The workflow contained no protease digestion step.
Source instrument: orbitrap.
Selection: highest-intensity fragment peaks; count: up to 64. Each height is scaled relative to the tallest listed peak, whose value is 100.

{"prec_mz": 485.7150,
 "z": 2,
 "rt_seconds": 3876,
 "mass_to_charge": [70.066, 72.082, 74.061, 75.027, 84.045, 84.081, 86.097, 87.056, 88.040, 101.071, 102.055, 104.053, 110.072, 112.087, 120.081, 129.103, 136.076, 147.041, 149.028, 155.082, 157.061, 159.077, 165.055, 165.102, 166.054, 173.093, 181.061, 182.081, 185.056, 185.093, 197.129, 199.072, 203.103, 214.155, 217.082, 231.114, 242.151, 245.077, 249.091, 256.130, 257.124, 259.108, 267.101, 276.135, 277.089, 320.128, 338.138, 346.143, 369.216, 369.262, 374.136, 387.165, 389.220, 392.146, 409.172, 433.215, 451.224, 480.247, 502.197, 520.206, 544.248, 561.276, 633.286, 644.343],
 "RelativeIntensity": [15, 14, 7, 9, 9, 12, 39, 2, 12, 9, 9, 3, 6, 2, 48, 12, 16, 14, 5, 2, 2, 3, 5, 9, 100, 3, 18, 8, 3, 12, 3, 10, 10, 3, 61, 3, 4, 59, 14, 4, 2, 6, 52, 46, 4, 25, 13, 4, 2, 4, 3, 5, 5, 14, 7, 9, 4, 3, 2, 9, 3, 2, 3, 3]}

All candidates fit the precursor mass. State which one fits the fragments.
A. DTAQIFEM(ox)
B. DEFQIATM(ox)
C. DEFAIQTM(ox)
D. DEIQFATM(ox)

Option B. b and y ions matched in the spectrum: 2 for A, 8 for B, 4 for C and 5 for D.

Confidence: high
Interpreted peaks: y1 166.05; y2 267.10; y3 338.14; y4 451.22; b2 245.08; b3 392.15; b4 520.21; b5 633.29; y2-CH4SO 203.10; y2-H2O 249.09; y3-H2O 320.13; y4-H2O 433.22; y5-H2O 561.28; b3-H2O 374.14; b4-H2O 502.20; a1 88.04; a2 217.08; int. AT-H2O 155.08; int. AT 173.09; int. QI-CO 214.16; int. QI 242.15; int. FQ 276.14; int. FQI 389.22; imm(T) 74.06; imm(E-H2O) 84.05; imm(L/I) 86.10; imm(Q) 101.07; imm(E) 102.06; imm(M) 104.05; imm(F) 120.08